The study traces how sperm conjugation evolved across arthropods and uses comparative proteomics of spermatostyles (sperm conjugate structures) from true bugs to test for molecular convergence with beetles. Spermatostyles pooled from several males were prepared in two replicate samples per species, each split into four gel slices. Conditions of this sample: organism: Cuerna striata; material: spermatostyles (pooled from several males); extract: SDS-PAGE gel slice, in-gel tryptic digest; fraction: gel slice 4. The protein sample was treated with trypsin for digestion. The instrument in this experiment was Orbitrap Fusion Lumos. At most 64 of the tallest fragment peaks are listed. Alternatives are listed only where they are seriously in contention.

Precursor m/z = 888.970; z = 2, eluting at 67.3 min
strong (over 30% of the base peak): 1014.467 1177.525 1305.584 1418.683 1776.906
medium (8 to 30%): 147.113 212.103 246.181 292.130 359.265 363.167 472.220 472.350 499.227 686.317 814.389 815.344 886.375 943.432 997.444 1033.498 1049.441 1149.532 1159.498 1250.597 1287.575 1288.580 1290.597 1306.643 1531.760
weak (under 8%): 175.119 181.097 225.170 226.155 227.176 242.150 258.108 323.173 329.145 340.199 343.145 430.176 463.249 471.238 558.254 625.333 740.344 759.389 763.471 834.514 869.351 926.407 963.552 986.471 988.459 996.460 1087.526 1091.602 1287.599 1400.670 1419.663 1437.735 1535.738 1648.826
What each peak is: 147.113 -> y1; 212.103 -> int PN; 226.155 -> b2; 227.176 -> int LL; 242.150 -> int QL; 246.181 -> y2; 258.108 -> int QE; 292.130 -> int YQ; 323.173 -> b3-17; 329.145 -> int QEA; 340.199 -> b3; 343.145 -> int PNM; 359.265 -> y3; 363.167 -> int AYQ; 430.176 -> int PNMS; 471.238 -> b4; 472.220 -> b8^2+; 472.350 -> y4; 499.227 -> b9-17^2+; 763.471 -> y6; 814.389 -> b7; 834.514 -> y7; 926.407 -> b8-17; 943.432 -> b8; 963.552 -> y8; 986.471 -> a9; 996.460 -> b9-18; 997.444 -> b9-17; 1014.467 -> b9; 1091.602 -> y9; 1149.532 -> a10; 1177.525 -> b10; 1287.575 -> b11-18; 1305.584 -> b11; 1400.670 -> b12-18; 1418.683 -> b12; 1437.735 -> y12; 1531.760 -> b13; 1648.826 -> y14
Peptide: KPNMSQQEAYQLLVK (prob. 0.99)
Formula: C78H129N21O24S
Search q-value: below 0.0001